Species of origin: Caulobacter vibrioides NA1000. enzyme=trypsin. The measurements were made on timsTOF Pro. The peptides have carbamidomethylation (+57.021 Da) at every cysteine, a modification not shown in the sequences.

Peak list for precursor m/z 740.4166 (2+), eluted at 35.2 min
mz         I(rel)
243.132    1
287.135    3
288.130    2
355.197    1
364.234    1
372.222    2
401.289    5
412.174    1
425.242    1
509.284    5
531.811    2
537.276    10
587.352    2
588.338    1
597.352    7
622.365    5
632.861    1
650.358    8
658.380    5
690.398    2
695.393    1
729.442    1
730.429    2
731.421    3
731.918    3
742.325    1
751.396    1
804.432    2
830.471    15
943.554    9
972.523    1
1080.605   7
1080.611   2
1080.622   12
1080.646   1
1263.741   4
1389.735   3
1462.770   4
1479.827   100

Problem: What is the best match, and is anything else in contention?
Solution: TNALHLTAAGEILR (almost certain)

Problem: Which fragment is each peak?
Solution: 287.135 [b3], 364.234 [internal LHL], 401.289 [y3], 509.284 [a5], 531.811 [y10-H2O²⁺], 537.276 [b5], 587.352 [y5], 588.338 [y11-H2O²⁺], 597.352 [y11²⁺], 622.365 [a6], 632.861 [y12²⁺], 650.358 [b6], 658.380 [y6], 731.421 [precursor-H2O²⁺], 731.918 [precursor-NH3²⁺], 751.396 [b7], 804.432 [b8-H2O], 830.471 [y8], 943.554 [y9], 1080.611 [y10], 1479.827 [precursor]

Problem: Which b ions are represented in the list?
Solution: b3, b5, b6 and b7.

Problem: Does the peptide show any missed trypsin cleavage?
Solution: No missed cleavages.

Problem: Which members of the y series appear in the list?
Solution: y3, y5, y6, y8, y9, y10, y11 and y12.